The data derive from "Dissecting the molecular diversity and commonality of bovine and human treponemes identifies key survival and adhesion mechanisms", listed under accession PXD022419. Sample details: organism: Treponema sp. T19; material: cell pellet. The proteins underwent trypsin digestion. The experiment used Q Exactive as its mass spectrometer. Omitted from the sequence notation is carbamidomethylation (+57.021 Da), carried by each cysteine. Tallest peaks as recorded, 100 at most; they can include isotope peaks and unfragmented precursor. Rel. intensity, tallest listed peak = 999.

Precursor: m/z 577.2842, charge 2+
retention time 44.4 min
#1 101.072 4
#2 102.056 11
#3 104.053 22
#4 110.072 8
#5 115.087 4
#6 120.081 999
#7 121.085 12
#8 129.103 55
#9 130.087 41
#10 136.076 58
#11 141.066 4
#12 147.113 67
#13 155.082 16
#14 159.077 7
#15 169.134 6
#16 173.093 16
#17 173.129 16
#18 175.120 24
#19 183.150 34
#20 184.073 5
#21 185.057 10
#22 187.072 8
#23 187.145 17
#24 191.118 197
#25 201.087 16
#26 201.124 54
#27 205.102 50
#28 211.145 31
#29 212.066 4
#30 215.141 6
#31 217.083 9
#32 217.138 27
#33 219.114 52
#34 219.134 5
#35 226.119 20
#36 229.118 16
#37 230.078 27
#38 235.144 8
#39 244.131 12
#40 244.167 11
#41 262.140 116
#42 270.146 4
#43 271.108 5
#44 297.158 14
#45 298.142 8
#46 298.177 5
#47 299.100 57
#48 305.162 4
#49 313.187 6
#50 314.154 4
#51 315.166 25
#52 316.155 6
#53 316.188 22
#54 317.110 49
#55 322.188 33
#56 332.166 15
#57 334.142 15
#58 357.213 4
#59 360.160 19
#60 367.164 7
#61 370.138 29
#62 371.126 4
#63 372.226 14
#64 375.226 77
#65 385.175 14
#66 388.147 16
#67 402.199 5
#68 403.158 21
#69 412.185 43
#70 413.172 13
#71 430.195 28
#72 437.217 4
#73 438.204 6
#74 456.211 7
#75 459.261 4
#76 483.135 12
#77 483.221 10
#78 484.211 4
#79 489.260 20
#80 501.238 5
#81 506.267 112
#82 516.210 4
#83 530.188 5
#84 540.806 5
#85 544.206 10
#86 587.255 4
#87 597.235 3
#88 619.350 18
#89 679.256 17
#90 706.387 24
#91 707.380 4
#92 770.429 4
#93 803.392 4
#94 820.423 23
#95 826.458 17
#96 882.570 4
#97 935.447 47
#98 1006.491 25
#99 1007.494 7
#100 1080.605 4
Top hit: FADNSIMLDK 99%
Error: +4.6 ppm
Matched intensity: 74%
Source protein: FeS assembly protein SufD (HMPREF9195_01179, A0AA87TEX4)
What each peak is: 147.11: y1, 262.14: y2, 375.23: y3, 506.27: y4, 619.35: y5, 706.39: y6, 820.42: y7, 935.45: y8, 1006.49: y9, 219.11: b2, 334.14: b3, 129.10: y1-18, 130.09: y1-17, 244.13: y2-18, 357.21: y3-18, 803.39: y7-17, 191.12: a2, 159.08: internal AD-28, 173.13: internal SI-28, 187.07: internal AD, 201.12: internal SI, 229.12: internal LD, 230.08: internal DN, 297.16: internal NSI-18, 299.10: internal DNS-18, 314.15: internal SIM-18, 315.17: internal NSI, 317.11: internal DNS, 332.17: internal SIM, 360.16: internal MLD, 388.15: internal ADNS, 430.20: internal DNSI, 104.05: imm M, 120.08: imm F, 121.09: imm F iso1, 1007.49: y9 iso1